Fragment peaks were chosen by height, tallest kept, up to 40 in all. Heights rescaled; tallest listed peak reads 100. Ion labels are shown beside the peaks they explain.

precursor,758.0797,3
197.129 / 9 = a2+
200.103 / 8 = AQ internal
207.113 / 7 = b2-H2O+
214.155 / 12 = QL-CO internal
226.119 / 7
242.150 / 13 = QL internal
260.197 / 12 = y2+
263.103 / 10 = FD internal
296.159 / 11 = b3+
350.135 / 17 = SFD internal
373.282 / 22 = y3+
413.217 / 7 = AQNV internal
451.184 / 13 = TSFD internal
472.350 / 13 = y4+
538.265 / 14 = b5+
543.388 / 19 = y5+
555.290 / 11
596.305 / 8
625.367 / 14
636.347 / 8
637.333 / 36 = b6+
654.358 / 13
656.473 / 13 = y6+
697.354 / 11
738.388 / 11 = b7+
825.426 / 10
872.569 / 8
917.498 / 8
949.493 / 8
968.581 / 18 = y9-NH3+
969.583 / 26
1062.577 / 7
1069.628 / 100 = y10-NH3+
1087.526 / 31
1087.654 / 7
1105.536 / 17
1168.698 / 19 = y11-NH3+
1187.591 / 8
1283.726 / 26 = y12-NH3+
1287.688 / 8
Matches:
- [Gln->pyro-Glu]-QLAQNVTSFDVTNSQLAVLLK [99%]
PTMs: cyclisation to pyroglutamate on the N-terminus | Molecular formula: C101H166N26O33 | Theoretical neutral mass: 2271.2111 Da | Error: +2.7 ppm | Explained intensity: 66% | Bonds covered: 9 of 20 | From protein: Nucleoporin NUP159 (NUP159, P40477) | Position in protein: 159-179 | Protein's organism: Saccharomyces cerevisiae | Measured neutral mass: 2271.217 Da

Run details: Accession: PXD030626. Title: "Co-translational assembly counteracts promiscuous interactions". Sample: Saccharomyces cerevisiae. Experimental condition: material: affinity pull-down eluate. Protease: trypsin. Acquisition was done on Orbitrap Fusion Lumos. These are deconvoluted peaks, so an ion of higher charge, the precursor included, can appear at its 1+ m/z.